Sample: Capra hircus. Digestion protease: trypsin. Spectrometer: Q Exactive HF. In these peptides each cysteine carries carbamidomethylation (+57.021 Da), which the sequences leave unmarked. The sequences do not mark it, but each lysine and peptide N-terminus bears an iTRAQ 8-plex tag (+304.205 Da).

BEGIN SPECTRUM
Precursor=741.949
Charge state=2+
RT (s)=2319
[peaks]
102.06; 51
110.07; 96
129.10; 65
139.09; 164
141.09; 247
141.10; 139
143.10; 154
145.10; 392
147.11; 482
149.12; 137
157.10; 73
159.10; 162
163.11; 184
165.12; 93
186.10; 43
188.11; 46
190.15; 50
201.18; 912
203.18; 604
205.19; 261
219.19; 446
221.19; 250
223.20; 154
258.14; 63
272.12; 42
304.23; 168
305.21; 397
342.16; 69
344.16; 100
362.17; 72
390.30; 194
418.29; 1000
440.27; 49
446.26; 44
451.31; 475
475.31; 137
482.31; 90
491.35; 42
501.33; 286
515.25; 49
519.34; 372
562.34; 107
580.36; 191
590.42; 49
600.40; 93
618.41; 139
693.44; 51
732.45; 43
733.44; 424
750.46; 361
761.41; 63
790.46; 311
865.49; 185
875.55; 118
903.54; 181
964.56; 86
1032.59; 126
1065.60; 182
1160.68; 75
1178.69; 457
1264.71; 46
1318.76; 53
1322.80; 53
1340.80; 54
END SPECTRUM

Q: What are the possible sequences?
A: LTVDGLEK [0.99]

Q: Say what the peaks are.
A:
ion	m/z
b1	418.29
y1	451.31
b4	733.44
whole tag	305.21
b2	519.34
y4	750.46
b5	790.46
b2-H2O	501.33
a1	390.30
y2	580.36
y5	865.49
y7	1065.60
b6	903.54
b3	618.41
b7	1032.59
a6	875.55
y2-H2O	562.34
b3-H2O	600.40
y6	964.56
immonium E	102.06
y3	693.44
a3	590.42
y4-H2O	732.45
a2	491.35
internal VDG	272.12

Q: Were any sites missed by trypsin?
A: No missed cleavages.

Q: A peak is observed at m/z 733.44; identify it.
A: That peak, m/z 733.44, is b4: the first 4 residues (LTVD), charge 1+.

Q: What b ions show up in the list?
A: b1, b2, b3, b4, b5, b6 and b7.